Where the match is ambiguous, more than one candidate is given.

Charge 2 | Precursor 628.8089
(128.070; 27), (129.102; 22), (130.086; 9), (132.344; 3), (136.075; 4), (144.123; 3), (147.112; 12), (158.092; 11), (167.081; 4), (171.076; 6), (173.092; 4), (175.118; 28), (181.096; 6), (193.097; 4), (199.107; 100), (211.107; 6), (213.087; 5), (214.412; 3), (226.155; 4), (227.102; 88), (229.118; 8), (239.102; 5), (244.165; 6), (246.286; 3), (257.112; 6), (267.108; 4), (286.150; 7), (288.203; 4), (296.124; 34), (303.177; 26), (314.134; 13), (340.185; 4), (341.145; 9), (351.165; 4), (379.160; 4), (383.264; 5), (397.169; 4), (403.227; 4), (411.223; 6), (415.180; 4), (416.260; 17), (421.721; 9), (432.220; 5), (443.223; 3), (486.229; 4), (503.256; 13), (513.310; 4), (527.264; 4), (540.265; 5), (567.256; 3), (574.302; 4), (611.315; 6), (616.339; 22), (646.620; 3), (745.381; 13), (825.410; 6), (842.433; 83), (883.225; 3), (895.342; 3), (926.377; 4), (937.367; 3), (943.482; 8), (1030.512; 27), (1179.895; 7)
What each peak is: y1 = 175.118, y2 = 303.177, y3 = 432.220, y4 = 503.256, y5 = 616.339, y6 = 745.381, y7 = 842.433, y7++ = 421.721, y8 = 943.482, y9 = 1030.512, b2 = 227.102, b3 = 314.134, b4 = 415.180, y1-NH3 = 158.092, y2-NH3 = 286.150, y4-NH3 = 486.229, b3-H2O = 296.124, b4-H2O = 397.169, a2 = 199.107, internal PEI = 340.185, internal PEIA = 411.223, internal PEIAE = 540.265
Ranked matches:
#1 (+26)-AESTPEIAEQR, fairly high
Calculated mass: 1255.6044 Da; Matched intensity: 67%; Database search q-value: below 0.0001; Species: Homo sapiens; Observed mass: 1255.603 Da; Residues the ladder does not order: A1-E2

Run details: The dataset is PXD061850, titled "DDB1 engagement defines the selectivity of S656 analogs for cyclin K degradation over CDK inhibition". Sample species: Homo sapiens. Peptides were produced with trypsin as the protease. The mass spectrometer used was Q Exactive HF, with HCD as the fragmentation method.